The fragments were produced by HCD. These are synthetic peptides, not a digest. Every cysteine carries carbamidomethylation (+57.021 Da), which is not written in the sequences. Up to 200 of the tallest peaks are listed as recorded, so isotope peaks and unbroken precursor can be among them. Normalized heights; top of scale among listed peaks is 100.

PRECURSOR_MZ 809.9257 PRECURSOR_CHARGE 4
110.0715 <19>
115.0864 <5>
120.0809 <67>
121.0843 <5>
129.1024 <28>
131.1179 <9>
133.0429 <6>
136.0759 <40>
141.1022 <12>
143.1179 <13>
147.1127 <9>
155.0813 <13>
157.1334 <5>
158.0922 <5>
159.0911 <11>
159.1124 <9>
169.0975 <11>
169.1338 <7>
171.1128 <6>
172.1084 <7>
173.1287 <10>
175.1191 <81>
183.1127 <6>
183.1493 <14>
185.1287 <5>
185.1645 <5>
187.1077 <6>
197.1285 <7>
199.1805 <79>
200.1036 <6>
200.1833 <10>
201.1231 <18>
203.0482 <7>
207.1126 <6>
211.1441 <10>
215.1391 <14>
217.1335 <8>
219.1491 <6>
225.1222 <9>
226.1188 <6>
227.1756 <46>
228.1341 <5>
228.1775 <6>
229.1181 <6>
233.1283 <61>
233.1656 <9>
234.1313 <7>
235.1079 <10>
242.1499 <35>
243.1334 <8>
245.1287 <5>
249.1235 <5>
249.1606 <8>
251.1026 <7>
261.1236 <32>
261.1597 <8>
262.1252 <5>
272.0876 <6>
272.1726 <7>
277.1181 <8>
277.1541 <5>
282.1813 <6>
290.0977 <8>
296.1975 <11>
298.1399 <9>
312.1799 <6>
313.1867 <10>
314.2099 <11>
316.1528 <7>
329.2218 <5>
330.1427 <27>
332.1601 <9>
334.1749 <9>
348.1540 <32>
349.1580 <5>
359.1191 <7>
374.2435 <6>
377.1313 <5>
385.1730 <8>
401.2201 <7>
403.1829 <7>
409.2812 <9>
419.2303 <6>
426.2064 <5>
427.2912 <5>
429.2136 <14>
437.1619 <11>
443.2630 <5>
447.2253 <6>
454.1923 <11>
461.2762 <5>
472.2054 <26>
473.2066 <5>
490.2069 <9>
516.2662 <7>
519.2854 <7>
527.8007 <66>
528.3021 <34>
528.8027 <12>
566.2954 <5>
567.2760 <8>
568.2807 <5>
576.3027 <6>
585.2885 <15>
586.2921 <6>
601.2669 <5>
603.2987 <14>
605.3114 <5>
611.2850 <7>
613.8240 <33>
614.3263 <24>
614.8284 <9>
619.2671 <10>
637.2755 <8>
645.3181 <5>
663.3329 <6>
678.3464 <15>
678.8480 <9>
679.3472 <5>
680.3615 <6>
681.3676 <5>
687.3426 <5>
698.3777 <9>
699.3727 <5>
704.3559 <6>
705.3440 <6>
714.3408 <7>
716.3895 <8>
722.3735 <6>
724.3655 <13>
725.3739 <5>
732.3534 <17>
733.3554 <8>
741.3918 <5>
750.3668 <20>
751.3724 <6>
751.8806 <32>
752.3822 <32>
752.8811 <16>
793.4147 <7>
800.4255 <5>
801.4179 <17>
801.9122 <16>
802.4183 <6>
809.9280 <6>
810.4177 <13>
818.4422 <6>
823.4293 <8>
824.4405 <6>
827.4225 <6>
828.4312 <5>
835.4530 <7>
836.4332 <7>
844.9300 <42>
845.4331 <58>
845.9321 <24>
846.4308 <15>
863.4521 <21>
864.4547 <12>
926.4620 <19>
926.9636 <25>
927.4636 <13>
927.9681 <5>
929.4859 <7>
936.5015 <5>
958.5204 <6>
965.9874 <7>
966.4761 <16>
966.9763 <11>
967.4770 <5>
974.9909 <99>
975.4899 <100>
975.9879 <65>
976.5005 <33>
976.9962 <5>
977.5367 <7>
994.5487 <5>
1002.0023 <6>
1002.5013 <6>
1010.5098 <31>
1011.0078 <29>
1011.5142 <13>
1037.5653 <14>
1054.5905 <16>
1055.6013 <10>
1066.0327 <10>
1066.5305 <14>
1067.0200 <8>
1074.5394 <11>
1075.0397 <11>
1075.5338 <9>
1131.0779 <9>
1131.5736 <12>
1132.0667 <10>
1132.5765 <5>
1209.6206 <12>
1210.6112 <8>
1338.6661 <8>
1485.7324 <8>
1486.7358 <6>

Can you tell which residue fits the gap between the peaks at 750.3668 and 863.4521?
The gap comes to 113.0853. The residue that fits is leucine or isoleucine (L/I), residue mass 113.0841.

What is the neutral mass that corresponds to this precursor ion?
3235.674 Da, from (m/z − 1.00728) × 4.

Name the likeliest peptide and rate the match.
LLFSSDSLILQAPYSVFEGDTLVLRCHR, firm

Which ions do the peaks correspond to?
110.07 immonium H
120.08 immonium F
121.08 immonium F isotope
133.04 immonium C(cam)
136.08 immonium Y
141.10 AP-CO internal
158.09 y1-NH3
159.11 SV-CO internal
169.10 AP internal
172.11 QA-CO internal
173.13 SL-CO internal
175.12 y1
183.11 SL-H2O internal
187.11 SV internal
197.13 TL-H2O internal
199.18 a2
200.10 QA internal
200.18 a2 isotope
201.12 SL internal
207.11 FS-CO internal
215.14 TL internal
227.18 b2
228.18 b2 isotope
233.13 PY-CO internal
233.17 LF-CO internal
234.13 PY-CO internal isotope
235.11 FS internal
242.15 LQ internal
249.12 FE-CO internal
251.10 YS internal
261.12 PY internal
261.16 LF internal
262.13 PY internal isotope
272.09 SSD-H2O internal
277.12 FE internal
290.10 SSD internal
296.20 SLI-H2O internal
298.14 DSL-H2O internal
312.18 y2
313.19 LQA internal
314.21 SLI internal
316.15 DSL internal
330.14 PYS-H2O internal
332.16 APY internal
334.17 SVF internal
348.15 PYS internal
349.16 PYS internal isotope
374.24 b3
377.13 SSDS internal
403.18 SDSL internal
427.29 SLIL internal
443.26 b4-H2O
447.23 PYSV internal
461.28 b4
472.21 y3
473.21 y3 isotope
519.29 y8-NH3++
527.80 y8++
528.30 y8++ isotope
528.80 y8++ 2nd isotope
605.31 y10-NH3++
611.29 y4-NH3
613.82 y10++
614.33 y10++ isotope
614.83 y10++ 2nd isotope
645.32 b6-H2O
663.33 b6
678.35 y11++
678.85 y11++ isotope
679.35 y11++ 2nd isotope
722.37 a7
724.37 y5-NH3
725.37 y5-NH3 isotope
732.35 b7-H2O
733.36 b7-H2O isotope
741.39 y5
750.37 b7
751.37 b7 isotope
751.88 y12++
752.38 y12++ isotope
752.88 y12++ 2nd isotope
801.42 y13++
801.91 y13++ isotope
802.42 y13++ 2nd isotope
809.93 precursor++++
823.43 y6-NH3
835.45 a8
844.93 y14++
845.43 b8-H2O
846.43 b8-H2O isotope
863.45 b8
864.45 b8 isotope
926.46 y15++
926.96 y15++ isotope
927.46 y15++ 2nd isotope
927.97 y15++ 3rd isotope
958.52 b9-H2O
965.99 y16-H2O++
966.48 y16-NH3++
966.98 y16-NH3++ isotope
967.48 y16-NH3++ 2nd isotope
974.99 y16++
975.49 y16++ isotope
975.99 y16++ 2nd isotope
1002.00 y17-NH3++
1002.50 y17-NH3++ isotope
1010.51 y17++
1011.01 y17++ isotope
1011.51 y17++ 2nd isotope
1037.57 y8-NH3
1054.59 y8
1055.60 y8 isotope
1066.03 y18-NH3++
1066.53 y18-NH3++ isotope
1074.54 y18++
1075.04 y18++ isotope
1075.53 y18++ 2nd isotope
1131.08 y19++
1131.57 y19++ isotope
1132.07 y19++ 2nd isotope
1132.58 y19++ 3rd isotope
1209.62 y10-NH3
1338.67 y11-NH3
1485.73 y12-NH3
1486.74 y12-NH3 isotope

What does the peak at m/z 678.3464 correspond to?
m/z 678.3464 represents y11++, namely the last 11 residues (EGDTLVLRCHR), charge 2+.

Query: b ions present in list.
b2, b3, b4, b6, b7 and b8.

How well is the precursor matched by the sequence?
The computed m/z is 809.9248; the error is therefore +1.1 ppm.